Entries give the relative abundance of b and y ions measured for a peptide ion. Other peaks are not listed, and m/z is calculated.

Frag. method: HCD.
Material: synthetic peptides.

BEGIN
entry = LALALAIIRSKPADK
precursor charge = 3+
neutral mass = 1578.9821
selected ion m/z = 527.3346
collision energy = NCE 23
147.1128 10 y1 | 185.1284 290 b2 | 298.2125 70 b3 | 369.2496 40 b4 | 430.2296 10 y4
482.3337 10 b5 | 514.3166 30 y9^2+ | 549.8351 100 y10^2+ | 606.3771 200 y11^2+ | 641.8957 380 y12^2+
698.4377 1000 y13^2+ | 717.4456 20 b14^2+ | 733.9563 250 y14^2+
END

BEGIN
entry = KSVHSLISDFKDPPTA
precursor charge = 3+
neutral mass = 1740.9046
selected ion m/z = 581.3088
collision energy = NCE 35
191.1026 110 y2 | 226.6344 90 b4^2+ | 270.1505 270 b5^2+ | 288.1554 230 y3 | 315.2027 30 b3
326.6925 260 b6^2+ | 383.2345 120 b7^2+ | 385.2082 1000 y4 | 426.7505 30 b8^2+ | 452.2616 200 b4
484.2640 80 b9^2+ | 500.2351 60 y5 | 539.2936 250 b5 | 557.7982 20 b10^2+ | 621.8457 30 b11^2+
628.3301 70 y6 | 652.3777 430 b6 | 679.3591 130 b12^2+ | 714.3619 20 y13^2+ | 727.8856 150 b13^2+
765.4617 90 b7 | 775.3985 90 y7 | 776.4119 40 b14^2+ | 826.9358 20 b15^2+ | 852.4938 20 b8
890.4254 50 y8 | 967.5208 80 b9 | 977.4575 110 y9 | 1114.5891 60 b10
END

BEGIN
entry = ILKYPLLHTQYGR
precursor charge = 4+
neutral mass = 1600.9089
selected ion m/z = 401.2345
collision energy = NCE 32
175.1190 210 y1 | 227.1754 60 b2 | 232.1404 80 y2 | 308.1969 20 b5^2+ | 355.2704 10 b3
362.2014 30 y9^3+ | 381.1881 360 y6^2+ | 395.2037 190 y3 | 437.7301 240 y7^2+ | 494.2722 150 y8^2+
518.3337 150 b4 | 523.2623 190 y4 | 542.7985 910 y9^2+ | 624.3100 1000 y5 | 688.3777 10 y11^2+
761.3689 530 y6 | 874.4530 300 y7 | 987.5370 140 y8 | 1084.5898 70 y9
END

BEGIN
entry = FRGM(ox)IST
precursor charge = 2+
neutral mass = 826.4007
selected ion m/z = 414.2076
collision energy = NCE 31
120.0655 480 y1 | 207.0975 190 y2 | 254.6205 260 b4^2+ | 304.1768 70 b2 | 340.6734 10 y6^2+
354.6785 150 b6^2+ | 361.1983 160 b3 | 508.2337 1000 b4 | 621.3177 360 b5 | 708.3497 130 b6
END

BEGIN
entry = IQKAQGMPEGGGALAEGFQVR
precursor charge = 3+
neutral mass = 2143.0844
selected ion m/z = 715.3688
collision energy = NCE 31
175.1190 90 y1 | 242.1499 140 b2 | 274.1874 50 y2 | 402.2459 60 y3 | 441.2820 30 b4
549.3143 80 y4 | 577.7848 50 b12^2+ | 606.3358 570 y5 | 613.3033 60 b13^2+ | 694.3519 270 y14^2+
735.3784 630 y6 | 757.4025 190 b7 | 759.8721 10 y15^2+ | 806.4155 1000 y7 | 919.4996 390 y8
951.9781 40 y19^2+ | 983.4979 30 b9 | 990.5367 90 y9 | 1047.5582 70 y10 | 1097.5408 40 b11
1104.5796 70 y11 | 1154.5623 30 b12 | 1161.6011 190 y12 | 1225.5994 80 b13 | 1290.6437 40 y13
1387.6964 40 y14
END